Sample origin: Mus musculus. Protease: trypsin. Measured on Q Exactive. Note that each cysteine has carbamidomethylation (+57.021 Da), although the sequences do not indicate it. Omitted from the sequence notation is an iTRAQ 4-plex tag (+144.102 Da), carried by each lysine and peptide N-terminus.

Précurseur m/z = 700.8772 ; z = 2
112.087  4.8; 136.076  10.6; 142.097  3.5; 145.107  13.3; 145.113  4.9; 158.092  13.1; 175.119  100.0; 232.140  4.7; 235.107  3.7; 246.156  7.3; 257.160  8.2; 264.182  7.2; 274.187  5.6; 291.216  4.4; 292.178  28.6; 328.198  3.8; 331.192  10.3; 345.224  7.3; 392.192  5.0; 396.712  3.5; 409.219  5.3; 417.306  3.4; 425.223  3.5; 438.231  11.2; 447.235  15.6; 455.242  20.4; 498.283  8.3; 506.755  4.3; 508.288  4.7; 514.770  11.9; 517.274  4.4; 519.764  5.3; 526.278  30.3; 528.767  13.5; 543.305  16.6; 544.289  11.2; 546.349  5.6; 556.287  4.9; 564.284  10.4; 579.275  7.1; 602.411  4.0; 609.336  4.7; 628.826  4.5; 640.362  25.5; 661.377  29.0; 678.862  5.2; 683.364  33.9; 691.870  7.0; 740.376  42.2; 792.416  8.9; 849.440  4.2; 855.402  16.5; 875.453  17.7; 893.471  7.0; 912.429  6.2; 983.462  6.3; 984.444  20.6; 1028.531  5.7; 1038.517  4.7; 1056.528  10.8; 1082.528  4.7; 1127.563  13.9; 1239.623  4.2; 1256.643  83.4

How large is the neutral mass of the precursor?
1399.740 Da = 2 × (m/z − 1.00728).

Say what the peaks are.
175.119 → y1 +R
274.187 → y2 +V
345.224 → y3 +A
508.288 → y4 +Y
609.336 → y5 +T
740.376 → y6 +M
855.402 → y7 +D
984.444 → y8 +E
417.306 → b1 +K
546.349 → b2 +E
661.377 → b3 +D
792.416 → b4 +M
396.712 → b4 2+
893.471 → b5 +T
447.235 → b5 2+
1056.528 → b6 +Y
528.767 → b6 2+
1127.563 → b7 +A
564.284 → b7 2+
158.092 → y1-NH3
257.160 → y2-NH3
328.198 → y3-NH3
875.453 → b5-H2O
438.231 → b5-H2O 2+
1038.517 → b6-H2O
519.764 → b6-H2O 2+
1028.531 → a6
691.870 → precursor-H2O 2+
235.107 → internal-YA
112.087 → immonium R-NH3
136.076 → immonium Y

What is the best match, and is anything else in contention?
KEDMTYAVR
Probability: 99%

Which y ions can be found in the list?
y1, y2, y3, y4, y5, y6, y7 and y8.

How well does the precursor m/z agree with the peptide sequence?
The expected m/z is 700.8759, making the error +1.8 ppm.

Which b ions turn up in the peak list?
b1, b2, b3, b4, b5, b6 and b7.